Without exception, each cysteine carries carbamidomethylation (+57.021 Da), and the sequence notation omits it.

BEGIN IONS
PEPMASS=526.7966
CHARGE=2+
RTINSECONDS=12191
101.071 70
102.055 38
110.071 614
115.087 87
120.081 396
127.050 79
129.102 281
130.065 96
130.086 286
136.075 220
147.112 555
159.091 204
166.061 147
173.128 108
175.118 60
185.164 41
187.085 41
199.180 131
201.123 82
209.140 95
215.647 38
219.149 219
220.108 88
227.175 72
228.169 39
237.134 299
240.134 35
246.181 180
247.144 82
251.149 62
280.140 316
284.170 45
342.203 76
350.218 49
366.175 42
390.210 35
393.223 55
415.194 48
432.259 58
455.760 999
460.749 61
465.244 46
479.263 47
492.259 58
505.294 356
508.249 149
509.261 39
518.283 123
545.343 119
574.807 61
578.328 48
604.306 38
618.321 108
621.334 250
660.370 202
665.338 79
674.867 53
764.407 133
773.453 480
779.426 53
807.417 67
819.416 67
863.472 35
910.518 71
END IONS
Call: [Carbamyl]-VHLDLWVK
Match probability: 99%
Close rivals: none
Elemental formula: C50H77N13O12 | Monoisotopic mass: 1051.5815 Da | Mass error: -2.7 ppm | Explained intensity: 59% | Cleavages seen: 7 of 7 | Taxon: Homo sapiens
Annotated peaks: 455.760 y7^2+, 110.071 immonium H, 147.112 y1, 773.453 y6, 280.140 b2, 130.086 y1-NH3, 129.102 y1-H2O, 621.334 b5, 159.091 immonium W, 660.370 y5, 246.181 y2, 508.249 b4, 518.283 precursor-NH3^2+, 545.343 y4, 115.087 a1, 342.203 LDL internal, 910.518 y7, 807.417 b6, 251.149 HL internal, 432.259 y3, 393.223 b3, 415.194 DLW internal, 479.263 HLDL internal, 366.175 HLD internal, 228.169 y2-H2O

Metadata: Species: Homo sapiens. Sample conditions: material: cell line; strain: 59M. Cleaved with trypsin. Frag. method: HCD.